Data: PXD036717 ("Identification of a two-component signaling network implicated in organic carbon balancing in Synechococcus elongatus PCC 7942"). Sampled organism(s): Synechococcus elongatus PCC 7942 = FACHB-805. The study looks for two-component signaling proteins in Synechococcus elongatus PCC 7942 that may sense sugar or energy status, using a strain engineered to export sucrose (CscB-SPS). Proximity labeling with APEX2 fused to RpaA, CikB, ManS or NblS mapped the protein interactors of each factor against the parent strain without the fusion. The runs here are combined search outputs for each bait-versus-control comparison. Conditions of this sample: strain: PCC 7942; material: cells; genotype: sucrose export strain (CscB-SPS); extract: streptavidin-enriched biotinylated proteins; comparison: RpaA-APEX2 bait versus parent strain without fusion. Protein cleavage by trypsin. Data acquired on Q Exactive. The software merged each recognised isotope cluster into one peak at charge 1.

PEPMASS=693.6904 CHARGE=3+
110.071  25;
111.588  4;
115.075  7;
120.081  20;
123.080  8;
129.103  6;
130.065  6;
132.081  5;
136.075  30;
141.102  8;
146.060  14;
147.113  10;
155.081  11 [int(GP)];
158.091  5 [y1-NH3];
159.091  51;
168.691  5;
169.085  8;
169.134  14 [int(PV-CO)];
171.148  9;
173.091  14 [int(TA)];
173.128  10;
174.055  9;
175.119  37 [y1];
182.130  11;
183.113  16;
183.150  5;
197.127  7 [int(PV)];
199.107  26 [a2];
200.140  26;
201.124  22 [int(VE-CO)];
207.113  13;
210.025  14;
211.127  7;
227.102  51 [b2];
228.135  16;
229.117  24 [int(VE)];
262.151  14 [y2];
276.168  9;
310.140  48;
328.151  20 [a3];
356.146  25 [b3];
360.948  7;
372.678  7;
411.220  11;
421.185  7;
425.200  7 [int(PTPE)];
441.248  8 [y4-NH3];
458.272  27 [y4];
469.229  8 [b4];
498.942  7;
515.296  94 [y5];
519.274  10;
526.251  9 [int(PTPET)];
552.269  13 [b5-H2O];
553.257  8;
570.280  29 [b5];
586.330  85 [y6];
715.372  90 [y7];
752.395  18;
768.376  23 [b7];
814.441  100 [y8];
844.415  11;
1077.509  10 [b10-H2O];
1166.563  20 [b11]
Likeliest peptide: PEELTPTPETAVVEAGPVSR (prob. 0.99)
PTMs: none | Calculated mass: 2078.0532 Da | Precursor error: -1.8 ppm | Cleavages seen: 13 of 19 | Order taken from the database: P1-E2, P6-T7, P8-A11, P17-V18